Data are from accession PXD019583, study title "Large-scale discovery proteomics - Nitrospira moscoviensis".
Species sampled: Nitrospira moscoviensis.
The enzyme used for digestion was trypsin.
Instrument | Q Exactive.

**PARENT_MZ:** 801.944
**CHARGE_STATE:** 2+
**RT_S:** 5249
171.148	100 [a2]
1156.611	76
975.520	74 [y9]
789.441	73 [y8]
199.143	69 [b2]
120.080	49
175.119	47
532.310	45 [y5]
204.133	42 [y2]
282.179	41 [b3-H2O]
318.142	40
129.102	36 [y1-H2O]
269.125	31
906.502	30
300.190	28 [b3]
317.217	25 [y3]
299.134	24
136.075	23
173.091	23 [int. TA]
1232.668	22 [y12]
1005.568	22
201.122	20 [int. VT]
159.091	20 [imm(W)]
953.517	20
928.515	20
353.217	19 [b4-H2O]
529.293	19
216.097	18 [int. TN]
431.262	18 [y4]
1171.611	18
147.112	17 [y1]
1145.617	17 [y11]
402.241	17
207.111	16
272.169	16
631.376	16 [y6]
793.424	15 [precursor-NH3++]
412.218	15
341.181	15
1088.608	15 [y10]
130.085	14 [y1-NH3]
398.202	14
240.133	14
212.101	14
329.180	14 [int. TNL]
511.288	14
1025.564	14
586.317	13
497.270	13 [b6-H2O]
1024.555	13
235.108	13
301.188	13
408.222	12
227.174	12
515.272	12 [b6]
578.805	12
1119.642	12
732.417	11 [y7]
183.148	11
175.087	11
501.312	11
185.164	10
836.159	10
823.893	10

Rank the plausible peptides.
VVTASGIWGTVTNLGK 0.99
Likely interfering peptide: SFTLPMGQLEVGGLR, charge 2, m/z 802.93; its peaks: y1 175.119, b2 235.108, y4 402.241, y5 501.312, y9 928.515, y11 1156.611